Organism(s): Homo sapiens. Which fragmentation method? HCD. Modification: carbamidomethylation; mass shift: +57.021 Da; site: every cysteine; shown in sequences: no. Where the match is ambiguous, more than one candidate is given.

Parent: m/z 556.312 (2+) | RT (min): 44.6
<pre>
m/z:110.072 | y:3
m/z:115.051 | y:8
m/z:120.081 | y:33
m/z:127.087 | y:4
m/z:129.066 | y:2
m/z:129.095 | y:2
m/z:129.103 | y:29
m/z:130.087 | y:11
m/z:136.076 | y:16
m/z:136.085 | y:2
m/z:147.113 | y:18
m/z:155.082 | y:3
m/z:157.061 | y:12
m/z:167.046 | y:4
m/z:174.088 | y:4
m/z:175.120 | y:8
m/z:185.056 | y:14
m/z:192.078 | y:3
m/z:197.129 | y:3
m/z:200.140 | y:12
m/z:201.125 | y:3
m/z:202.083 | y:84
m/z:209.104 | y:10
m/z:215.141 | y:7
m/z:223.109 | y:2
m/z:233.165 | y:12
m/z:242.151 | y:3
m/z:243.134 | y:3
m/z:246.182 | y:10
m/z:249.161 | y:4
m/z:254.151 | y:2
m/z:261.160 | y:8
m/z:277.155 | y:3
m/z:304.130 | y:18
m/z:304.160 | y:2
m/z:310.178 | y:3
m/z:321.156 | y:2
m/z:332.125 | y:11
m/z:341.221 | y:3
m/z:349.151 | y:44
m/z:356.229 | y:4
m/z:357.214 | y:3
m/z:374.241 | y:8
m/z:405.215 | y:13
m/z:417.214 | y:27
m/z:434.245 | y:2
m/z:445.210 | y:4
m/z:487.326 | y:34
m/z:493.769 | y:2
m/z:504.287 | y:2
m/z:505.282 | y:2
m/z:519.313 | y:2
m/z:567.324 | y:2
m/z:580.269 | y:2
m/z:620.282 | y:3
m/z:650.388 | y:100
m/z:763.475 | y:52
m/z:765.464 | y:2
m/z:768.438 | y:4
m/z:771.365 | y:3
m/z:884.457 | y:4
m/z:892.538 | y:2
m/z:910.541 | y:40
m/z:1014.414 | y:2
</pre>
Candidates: {"SNFLYLQVK": "99%"}
Calculated mass: 1110.6073 Da; Share of listed intensity explained: 76%
Explained peaks:
<pre>
m/z:110.072 | y:3 | ion:n/a
m/z:115.051 | y:8 | ion:n/a
m/z:120.081 | y:33 | ion:imm. F
m/z:127.087 | y:4 | ion:n/a
m/z:129.066 | y:2 | ion:n/a
m/z:129.095 | y:2 | ion:n/a
m/z:129.103 | y:29 | ion:y1-H2O
m/z:130.087 | y:11 | ion:y1-NH3
m/z:136.076 | y:16 | ion:imm. Y
m/z:136.085 | y:2 | ion:n/a
m/z:147.113 | y:18 | ion:y1
m/z:155.082 | y:3 | ion:n/a
m/z:157.061 | y:12 | ion:n/a
m/z:167.046 | y:4 | ion:n/a
m/z:174.088 | y:4 | ion:a2
m/z:175.120 | y:8 | ion:n/a
m/z:185.056 | y:14 | ion:b2-NH3
m/z:192.078 | y:3 | ion:n/a
m/z:197.129 | y:3 | ion:n/a
m/z:200.140 | y:12 | ion:n/a
m/z:201.125 | y:3 | ion:n/a
m/z:202.083 | y:84 | ion:b2
m/z:209.104 | y:10 | ion:n/a
m/z:215.141 | y:7 | ion:n/a
m/z:223.109 | y:2 | ion:n/a
m/z:233.165 | y:12 | ion:internal FL-CO
m/z:242.151 | y:3 | ion:internal LQ
m/z:243.134 | y:3 | ion:n/a
m/z:246.182 | y:10 | ion:y2
m/z:249.161 | y:4 | ion:internal LY-CO
m/z:254.151 | y:2 | ion:n/a
m/z:261.160 | y:8 | ion:internal FL
m/z:277.155 | y:3 | ion:internal LY
m/z:304.130 | y:18 | ion:n/a
m/z:304.160 | y:2 | ion:n/a
m/z:310.178 | y:3 | ion:n/a
m/z:321.156 | y:2 | ion:a3
m/z:332.125 | y:11 | ion:b3-NH3
m/z:341.221 | y:3 | ion:internal LQV
m/z:349.151 | y:44 | ion:b3
m/z:356.229 | y:4 | ion:y3-H2O
m/z:357.214 | y:3 | ion:y3-NH3
m/z:374.241 | y:8 | ion:y3
m/z:405.215 | y:13 | ion:internal YLQ
m/z:417.214 | y:27 | ion:n/a
m/z:434.245 | y:2 | ion:n/a
m/z:445.210 | y:4 | ion:b4-NH3
m/z:487.326 | y:34 | ion:y4
m/z:493.769 | y:2 | ion:n/a
m/z:504.287 | y:2 | ion:y8-NH3^2
m/z:505.282 | y:2 | ion:n/a
m/z:519.313 | y:2 | ion:n/a
m/z:567.324 | y:2 | ion:n/a
m/z:580.269 | y:2 | ion:n/a
m/z:620.282 | y:3 | ion:n/a
m/z:650.388 | y:100 | ion:y5
m/z:763.475 | y:52 | ion:y6
m/z:765.464 | y:2 | ion:n/a
m/z:768.438 | y:4 | ion:n/a
m/z:771.365 | y:3 | ion:n/a
m/z:884.457 | y:4 | ion:n/a
m/z:892.538 | y:2 | ion:n/a
m/z:910.541 | y:40 | ion:y7
m/z:1014.414 | y:2 | ion:n/a
</pre>